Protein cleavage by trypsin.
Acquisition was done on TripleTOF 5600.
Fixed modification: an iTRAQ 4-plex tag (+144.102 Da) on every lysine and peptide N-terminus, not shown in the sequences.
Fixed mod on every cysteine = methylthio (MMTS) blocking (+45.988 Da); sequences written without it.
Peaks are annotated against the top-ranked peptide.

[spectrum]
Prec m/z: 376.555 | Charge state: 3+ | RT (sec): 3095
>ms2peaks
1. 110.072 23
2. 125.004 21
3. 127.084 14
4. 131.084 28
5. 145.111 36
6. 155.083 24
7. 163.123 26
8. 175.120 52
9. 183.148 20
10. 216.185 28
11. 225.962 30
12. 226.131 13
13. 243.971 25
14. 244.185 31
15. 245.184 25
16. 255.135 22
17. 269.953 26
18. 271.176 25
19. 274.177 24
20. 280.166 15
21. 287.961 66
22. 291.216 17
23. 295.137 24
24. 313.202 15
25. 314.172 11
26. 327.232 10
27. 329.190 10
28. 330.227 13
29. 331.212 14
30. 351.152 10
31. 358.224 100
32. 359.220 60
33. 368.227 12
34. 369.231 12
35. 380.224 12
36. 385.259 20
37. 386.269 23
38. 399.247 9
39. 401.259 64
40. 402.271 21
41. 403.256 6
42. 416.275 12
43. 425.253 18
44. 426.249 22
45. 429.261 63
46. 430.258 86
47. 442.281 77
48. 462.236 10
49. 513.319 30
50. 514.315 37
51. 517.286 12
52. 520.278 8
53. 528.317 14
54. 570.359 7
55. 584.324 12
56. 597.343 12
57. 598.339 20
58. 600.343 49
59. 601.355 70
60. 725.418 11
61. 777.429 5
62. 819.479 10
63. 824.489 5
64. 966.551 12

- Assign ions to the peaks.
  175.120 = y1, 385.259 = y3, 442.281 = y4, 513.319 = y5, 358.224 = b2, 429.261 = b3, 271.176 = y2-NH3, 425.253 = y4-NH3, 598.339 = b5-NH3, 725.418 = b7-H2O, 216.185 = a1, 330.227 = a2, 145.111 = intact tag

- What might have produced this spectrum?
  VNAVSAGPIR, probability 99%

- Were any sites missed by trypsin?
  There are none.

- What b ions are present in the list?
  b2 and b3.

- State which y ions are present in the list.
  y1, y3, y4 and y5.